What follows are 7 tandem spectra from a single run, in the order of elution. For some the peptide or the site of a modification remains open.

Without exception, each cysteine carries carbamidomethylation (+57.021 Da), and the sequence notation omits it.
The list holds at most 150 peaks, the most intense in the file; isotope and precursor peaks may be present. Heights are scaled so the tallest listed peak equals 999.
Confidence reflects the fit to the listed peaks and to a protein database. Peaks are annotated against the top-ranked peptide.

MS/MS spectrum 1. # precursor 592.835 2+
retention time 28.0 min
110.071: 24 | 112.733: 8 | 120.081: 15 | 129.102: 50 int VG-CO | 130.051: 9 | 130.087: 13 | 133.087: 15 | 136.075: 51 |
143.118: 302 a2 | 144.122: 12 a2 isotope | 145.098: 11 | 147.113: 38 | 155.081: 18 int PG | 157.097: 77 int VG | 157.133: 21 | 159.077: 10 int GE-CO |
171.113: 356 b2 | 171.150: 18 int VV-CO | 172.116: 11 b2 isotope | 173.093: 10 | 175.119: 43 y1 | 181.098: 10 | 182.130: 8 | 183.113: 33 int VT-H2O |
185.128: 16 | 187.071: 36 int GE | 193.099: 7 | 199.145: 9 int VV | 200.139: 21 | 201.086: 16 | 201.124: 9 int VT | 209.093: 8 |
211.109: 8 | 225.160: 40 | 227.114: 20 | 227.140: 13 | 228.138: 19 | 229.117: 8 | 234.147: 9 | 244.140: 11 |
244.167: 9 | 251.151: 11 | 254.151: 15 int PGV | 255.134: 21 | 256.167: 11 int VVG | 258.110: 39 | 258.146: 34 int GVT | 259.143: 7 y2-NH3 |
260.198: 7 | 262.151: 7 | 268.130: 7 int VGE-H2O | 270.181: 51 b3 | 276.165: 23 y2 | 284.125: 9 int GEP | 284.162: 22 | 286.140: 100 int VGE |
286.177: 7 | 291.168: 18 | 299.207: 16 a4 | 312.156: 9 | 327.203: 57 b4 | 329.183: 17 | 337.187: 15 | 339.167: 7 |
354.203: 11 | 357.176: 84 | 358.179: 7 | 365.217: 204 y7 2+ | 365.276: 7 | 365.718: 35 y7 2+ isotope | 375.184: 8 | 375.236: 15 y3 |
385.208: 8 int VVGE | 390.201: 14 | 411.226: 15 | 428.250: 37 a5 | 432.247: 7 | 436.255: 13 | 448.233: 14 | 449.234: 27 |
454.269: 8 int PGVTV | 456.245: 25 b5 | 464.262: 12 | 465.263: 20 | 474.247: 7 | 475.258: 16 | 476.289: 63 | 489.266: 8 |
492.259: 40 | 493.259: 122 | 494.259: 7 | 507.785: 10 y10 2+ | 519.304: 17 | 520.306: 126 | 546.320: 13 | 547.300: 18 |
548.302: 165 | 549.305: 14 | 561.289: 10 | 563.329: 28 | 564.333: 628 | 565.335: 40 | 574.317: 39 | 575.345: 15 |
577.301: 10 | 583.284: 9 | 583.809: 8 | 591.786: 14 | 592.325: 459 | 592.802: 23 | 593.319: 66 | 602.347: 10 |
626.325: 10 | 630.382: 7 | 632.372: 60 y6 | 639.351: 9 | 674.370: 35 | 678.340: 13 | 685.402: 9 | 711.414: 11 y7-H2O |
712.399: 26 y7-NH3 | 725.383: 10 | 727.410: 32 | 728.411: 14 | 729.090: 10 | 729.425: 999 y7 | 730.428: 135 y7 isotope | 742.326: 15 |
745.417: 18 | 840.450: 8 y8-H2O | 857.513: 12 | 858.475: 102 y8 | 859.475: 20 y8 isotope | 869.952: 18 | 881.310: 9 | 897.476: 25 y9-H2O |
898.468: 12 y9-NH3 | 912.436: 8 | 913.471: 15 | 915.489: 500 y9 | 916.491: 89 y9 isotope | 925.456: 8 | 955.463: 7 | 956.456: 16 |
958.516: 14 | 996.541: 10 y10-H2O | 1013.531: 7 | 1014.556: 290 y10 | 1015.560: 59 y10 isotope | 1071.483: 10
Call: AVVGEPGVTVTR (prob. 0.99)

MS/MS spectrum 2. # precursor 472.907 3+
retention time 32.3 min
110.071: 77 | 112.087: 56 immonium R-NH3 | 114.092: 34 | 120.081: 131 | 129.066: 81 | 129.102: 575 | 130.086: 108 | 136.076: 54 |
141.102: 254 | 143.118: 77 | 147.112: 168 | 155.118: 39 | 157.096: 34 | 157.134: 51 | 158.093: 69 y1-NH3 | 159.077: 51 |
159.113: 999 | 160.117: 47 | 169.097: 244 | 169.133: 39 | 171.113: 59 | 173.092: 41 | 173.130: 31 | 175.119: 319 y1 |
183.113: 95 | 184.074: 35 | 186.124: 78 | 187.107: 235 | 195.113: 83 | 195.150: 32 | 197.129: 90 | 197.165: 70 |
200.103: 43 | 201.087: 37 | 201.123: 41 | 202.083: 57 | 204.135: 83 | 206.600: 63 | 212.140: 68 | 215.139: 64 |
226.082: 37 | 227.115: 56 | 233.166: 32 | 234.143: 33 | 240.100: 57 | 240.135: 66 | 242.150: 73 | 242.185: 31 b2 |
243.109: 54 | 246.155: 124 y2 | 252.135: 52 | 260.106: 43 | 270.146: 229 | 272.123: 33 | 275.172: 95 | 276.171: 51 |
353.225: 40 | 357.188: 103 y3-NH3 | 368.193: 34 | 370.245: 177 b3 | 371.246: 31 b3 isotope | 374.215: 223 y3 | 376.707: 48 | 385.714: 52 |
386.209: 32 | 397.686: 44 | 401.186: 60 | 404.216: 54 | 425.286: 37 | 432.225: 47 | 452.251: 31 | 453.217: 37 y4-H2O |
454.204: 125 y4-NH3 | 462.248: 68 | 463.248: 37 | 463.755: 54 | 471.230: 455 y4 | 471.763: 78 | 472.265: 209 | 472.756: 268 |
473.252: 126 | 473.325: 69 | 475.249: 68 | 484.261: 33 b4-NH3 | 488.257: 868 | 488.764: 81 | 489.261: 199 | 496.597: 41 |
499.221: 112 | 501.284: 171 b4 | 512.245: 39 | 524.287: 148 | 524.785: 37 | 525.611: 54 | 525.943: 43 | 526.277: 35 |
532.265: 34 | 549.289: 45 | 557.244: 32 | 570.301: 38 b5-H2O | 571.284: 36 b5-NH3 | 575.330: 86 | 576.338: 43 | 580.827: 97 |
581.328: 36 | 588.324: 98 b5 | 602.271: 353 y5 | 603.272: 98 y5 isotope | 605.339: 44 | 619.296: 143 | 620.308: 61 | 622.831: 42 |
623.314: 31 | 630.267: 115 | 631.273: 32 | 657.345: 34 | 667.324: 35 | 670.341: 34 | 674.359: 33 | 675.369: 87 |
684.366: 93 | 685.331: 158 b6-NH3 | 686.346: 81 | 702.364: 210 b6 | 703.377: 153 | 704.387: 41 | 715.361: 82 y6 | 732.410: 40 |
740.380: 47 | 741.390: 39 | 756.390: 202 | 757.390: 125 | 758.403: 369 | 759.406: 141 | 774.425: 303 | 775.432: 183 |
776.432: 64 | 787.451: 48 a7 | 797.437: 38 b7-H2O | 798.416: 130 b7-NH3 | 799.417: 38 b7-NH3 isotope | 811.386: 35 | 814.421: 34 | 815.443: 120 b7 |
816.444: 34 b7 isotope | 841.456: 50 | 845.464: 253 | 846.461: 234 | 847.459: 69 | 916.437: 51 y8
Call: KIQMSNLMN(-nh3)QAR (prob. 0.75)

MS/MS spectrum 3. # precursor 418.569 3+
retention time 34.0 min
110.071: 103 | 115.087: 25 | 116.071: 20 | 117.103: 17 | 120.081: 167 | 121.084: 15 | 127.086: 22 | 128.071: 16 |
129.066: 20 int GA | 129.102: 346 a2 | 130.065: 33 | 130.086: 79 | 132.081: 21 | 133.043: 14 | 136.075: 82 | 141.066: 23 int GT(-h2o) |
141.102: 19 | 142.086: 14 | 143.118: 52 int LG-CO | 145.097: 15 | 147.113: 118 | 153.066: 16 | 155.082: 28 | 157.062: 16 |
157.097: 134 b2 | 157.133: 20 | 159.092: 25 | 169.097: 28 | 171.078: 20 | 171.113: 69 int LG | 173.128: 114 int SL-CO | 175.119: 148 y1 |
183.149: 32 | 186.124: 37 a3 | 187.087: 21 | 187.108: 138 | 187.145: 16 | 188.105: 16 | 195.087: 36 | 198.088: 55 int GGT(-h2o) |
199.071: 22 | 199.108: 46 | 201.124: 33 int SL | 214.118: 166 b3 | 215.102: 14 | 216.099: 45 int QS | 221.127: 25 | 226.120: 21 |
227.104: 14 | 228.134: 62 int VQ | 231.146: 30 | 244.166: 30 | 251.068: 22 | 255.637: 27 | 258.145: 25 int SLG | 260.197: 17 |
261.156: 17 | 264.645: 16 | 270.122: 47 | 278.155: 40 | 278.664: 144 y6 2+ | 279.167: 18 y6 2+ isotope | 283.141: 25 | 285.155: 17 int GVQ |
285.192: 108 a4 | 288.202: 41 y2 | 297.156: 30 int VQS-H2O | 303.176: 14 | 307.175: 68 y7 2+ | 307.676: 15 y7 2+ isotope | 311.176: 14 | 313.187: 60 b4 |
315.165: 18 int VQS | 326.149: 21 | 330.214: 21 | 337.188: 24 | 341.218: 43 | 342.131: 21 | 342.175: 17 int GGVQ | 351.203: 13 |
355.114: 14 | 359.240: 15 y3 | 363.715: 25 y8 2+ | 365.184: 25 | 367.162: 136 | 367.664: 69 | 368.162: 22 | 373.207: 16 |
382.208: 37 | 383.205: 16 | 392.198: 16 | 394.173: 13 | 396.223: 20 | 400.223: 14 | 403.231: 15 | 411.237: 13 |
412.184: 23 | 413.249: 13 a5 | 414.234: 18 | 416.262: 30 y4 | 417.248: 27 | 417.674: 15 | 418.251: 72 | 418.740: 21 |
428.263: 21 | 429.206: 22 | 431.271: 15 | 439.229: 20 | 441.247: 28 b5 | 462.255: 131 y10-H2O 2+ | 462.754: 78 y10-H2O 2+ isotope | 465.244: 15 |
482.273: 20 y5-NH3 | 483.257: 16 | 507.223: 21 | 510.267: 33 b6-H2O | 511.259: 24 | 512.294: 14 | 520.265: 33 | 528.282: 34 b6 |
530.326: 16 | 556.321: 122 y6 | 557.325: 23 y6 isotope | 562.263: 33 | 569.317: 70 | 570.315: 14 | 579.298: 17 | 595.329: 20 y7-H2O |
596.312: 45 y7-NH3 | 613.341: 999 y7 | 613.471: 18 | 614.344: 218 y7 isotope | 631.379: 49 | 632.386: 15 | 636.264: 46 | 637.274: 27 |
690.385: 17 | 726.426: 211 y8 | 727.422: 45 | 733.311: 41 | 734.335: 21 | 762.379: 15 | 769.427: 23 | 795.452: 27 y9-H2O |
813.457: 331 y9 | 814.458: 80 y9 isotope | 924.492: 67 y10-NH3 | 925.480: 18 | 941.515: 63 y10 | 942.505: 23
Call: VGGVQSLGGT(-h2o)GALR (prob. 0.90)

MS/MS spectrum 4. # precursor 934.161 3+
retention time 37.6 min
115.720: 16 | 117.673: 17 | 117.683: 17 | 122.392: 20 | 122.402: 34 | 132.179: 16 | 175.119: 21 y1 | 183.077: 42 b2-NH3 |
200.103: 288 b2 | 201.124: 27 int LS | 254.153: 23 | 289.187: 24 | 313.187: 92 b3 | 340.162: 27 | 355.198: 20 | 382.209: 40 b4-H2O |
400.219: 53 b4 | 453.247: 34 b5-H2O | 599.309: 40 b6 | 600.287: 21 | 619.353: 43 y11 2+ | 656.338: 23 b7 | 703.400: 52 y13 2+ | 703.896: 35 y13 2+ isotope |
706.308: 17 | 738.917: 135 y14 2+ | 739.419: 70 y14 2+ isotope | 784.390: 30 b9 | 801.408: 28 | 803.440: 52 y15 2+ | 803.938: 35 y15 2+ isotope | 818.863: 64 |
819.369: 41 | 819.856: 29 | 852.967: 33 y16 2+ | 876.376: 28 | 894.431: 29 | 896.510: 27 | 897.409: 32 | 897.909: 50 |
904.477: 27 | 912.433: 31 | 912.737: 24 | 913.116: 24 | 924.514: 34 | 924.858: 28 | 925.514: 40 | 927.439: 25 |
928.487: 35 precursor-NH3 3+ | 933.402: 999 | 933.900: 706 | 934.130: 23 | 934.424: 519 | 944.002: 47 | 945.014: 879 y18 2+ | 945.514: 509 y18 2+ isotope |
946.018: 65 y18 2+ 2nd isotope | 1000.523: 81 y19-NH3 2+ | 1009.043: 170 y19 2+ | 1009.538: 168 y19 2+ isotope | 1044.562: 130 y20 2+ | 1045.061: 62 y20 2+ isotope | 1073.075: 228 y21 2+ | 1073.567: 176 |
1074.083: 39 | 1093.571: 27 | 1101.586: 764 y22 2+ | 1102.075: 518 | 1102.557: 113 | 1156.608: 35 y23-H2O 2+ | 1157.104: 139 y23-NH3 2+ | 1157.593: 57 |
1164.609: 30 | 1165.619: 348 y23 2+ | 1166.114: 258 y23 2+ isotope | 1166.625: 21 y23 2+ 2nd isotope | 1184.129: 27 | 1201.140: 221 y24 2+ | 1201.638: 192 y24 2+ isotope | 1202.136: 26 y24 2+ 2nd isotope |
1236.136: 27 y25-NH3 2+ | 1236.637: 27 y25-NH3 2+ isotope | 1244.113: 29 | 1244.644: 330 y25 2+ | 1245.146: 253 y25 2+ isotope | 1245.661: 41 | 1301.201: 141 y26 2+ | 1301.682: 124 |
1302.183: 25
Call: AQLSAQGGAQPSVEAPAPPRPTATQLTR (prob. 0.99)

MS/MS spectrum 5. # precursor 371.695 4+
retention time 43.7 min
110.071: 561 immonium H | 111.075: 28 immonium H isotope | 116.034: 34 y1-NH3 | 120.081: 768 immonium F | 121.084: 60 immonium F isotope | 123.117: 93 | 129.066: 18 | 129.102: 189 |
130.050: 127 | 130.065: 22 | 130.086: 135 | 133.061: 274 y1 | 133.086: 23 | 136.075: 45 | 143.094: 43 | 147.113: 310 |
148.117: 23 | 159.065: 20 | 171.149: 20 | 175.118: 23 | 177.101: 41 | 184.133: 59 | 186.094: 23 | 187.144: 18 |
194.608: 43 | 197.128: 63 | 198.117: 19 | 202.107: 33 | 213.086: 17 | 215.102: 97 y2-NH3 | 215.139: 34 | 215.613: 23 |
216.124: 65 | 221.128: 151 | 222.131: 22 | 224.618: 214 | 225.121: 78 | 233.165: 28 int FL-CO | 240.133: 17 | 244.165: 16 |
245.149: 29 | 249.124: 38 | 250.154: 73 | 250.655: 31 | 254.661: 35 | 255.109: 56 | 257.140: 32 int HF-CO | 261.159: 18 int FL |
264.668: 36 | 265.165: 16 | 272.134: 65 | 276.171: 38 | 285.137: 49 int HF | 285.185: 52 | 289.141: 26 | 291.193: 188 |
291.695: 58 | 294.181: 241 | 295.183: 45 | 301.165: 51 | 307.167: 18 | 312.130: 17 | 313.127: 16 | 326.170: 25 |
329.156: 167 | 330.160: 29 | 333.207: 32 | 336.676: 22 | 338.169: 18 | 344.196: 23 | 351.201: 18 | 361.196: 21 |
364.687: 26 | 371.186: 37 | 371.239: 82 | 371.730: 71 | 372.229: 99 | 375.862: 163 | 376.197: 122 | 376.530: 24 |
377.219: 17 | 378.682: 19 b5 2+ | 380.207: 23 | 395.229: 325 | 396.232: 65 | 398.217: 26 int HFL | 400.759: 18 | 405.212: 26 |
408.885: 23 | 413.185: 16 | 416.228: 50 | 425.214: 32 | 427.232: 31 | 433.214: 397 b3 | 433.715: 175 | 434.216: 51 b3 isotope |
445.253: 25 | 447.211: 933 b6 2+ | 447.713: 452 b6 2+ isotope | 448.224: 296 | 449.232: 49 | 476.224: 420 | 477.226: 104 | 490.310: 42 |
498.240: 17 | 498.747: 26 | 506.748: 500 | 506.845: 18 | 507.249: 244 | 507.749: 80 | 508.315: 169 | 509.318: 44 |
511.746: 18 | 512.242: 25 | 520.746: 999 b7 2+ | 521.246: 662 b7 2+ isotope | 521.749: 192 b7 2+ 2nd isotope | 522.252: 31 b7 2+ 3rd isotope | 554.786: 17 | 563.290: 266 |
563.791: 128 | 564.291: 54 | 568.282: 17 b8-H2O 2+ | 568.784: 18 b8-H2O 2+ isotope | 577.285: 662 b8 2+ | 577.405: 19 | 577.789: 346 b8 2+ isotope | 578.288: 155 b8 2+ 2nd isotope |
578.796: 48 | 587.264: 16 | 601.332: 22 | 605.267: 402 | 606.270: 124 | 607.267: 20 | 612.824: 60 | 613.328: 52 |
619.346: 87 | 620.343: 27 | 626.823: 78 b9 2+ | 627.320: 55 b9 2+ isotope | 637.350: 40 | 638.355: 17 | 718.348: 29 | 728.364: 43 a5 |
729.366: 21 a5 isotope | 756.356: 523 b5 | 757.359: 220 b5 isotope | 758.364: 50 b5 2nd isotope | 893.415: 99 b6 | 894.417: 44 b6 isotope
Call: FREWHHFLVVN (prob. 0.99)

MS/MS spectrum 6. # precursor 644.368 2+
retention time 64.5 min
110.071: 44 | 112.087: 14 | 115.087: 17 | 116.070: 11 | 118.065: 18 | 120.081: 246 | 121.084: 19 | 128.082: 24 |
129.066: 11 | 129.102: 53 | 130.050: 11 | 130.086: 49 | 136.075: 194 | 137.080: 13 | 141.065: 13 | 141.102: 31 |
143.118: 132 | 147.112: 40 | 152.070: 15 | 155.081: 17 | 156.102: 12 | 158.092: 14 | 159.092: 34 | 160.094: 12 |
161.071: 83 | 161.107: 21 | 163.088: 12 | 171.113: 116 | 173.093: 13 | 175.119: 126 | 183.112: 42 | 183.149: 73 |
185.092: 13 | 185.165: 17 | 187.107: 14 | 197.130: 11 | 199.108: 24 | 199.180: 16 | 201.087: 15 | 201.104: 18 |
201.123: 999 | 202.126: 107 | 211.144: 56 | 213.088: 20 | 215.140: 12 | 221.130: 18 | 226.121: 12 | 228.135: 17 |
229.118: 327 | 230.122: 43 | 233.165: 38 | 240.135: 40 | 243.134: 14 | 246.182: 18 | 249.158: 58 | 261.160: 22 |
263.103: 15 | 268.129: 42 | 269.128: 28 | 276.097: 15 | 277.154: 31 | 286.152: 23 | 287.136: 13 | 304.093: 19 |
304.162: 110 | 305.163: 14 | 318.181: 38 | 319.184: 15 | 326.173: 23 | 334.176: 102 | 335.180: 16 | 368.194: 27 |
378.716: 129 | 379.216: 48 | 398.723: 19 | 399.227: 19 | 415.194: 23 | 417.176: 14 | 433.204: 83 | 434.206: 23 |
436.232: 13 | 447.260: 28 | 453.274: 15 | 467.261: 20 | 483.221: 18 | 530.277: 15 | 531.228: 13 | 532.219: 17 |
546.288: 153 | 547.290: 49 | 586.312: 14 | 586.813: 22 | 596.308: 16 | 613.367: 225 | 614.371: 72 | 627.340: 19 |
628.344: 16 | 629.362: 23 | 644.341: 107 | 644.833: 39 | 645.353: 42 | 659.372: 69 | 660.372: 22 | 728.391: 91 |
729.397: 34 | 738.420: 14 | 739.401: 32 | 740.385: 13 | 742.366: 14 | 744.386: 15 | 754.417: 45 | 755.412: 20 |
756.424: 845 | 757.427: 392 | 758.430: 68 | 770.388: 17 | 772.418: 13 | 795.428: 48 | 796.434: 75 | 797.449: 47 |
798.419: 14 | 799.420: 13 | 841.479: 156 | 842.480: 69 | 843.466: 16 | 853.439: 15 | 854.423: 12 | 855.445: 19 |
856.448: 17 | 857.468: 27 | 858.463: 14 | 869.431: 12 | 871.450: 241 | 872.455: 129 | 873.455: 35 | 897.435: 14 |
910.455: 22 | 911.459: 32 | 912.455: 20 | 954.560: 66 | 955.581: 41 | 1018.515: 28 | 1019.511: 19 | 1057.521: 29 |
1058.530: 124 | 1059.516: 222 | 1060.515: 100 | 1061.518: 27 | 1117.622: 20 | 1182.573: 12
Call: not identified

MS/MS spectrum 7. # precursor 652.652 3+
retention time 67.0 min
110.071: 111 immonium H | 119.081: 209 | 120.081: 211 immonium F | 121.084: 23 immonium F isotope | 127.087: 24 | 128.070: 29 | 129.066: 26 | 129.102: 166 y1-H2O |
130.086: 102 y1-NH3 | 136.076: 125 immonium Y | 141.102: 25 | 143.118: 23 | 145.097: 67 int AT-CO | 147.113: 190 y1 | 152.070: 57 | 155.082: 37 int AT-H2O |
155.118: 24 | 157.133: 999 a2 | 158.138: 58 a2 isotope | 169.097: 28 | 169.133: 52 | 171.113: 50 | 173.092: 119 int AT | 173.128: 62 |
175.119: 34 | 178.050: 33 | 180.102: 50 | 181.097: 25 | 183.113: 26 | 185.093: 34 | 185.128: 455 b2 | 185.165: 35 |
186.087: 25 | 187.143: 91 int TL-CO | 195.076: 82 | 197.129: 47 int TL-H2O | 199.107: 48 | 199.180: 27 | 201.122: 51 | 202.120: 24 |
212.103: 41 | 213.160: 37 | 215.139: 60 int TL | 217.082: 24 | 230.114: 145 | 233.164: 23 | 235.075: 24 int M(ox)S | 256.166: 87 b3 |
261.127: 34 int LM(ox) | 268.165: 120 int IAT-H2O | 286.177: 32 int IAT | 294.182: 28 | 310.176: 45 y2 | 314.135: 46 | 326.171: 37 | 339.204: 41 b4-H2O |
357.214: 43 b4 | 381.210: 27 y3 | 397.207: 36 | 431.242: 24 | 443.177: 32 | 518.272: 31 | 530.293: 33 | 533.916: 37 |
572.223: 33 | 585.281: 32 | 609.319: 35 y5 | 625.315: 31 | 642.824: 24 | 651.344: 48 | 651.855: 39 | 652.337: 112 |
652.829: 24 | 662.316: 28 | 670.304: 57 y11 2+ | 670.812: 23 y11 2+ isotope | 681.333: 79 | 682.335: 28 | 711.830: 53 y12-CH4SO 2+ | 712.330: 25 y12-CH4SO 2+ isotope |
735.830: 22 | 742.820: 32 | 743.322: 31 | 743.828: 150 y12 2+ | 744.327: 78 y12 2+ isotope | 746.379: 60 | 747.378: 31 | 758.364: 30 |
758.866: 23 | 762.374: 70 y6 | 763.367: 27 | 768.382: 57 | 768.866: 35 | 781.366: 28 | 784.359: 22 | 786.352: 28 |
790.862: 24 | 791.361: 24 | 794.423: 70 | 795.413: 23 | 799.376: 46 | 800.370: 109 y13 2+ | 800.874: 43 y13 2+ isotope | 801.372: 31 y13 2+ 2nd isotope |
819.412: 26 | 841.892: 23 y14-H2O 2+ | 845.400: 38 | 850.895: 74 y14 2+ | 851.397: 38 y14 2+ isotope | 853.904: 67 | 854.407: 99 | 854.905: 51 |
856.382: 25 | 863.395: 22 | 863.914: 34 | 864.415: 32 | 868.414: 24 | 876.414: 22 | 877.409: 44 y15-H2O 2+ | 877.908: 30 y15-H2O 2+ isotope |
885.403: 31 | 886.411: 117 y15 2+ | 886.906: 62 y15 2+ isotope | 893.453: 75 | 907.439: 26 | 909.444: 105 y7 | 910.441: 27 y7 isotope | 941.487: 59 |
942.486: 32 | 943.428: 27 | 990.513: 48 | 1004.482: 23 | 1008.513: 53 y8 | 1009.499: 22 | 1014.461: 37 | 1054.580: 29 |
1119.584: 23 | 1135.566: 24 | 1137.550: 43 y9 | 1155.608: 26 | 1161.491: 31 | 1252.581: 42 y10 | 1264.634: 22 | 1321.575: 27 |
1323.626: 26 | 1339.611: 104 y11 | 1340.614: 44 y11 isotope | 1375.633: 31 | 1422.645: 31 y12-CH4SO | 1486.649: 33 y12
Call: AIATLM(ox)SDEVFH(ox)DIAYK (prob. 0.65)

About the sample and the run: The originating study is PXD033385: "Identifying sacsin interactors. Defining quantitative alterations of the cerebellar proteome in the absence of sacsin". Organisms in this study: Homo sapiens and Mus musculus. Sample conditions: strain: C57BL/6; material: cerebellum; genotype: Sacs knockout; extract: whole tissue lysate (8 M urea); method: Orbitrap Exploris 480. enzyme=trypsin. Fragmentation = HCD.